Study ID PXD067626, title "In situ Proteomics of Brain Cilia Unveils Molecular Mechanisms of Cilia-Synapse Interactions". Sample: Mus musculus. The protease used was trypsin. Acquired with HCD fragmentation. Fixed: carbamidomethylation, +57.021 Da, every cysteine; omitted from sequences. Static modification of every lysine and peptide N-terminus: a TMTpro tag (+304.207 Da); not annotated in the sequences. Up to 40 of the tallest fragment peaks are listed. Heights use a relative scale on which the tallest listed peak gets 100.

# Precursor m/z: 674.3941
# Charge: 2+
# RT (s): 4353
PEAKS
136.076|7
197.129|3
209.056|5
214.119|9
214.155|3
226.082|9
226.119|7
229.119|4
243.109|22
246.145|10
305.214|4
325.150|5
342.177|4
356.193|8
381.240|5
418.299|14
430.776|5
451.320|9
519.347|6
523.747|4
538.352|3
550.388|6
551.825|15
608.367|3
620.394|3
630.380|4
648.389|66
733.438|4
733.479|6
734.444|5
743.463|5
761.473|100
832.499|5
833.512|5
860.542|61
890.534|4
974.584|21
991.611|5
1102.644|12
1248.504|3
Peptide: ITEIVNQLN 0.99
Formula: C53[13C]7H103N13[15N]2O19
Matched intensity: 75%
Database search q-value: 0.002
From protein: EH domain-binding protein 1 (Ehbp1, Q69ZW3)
Protein positions: 210-218
Cleavage: one end was not made by the enzyme
Fragment assignments:
246.145: y_2+
418.299: b_1+
519.347: b_2+
648.389: b_3+
761.473: b_4+
860.542: b_5+
974.584: b_6+
1102.644: b_7+
229.119: y_2-NH3+
356.193: y_3-H2O+
630.380: b_3-H2O+
743.463: b_4-H2O+
620.394: a_3+
733.479: a_4+
214.119: int VN
243.109: int NQ
342.177: int VNQ
305.214: cleaved tag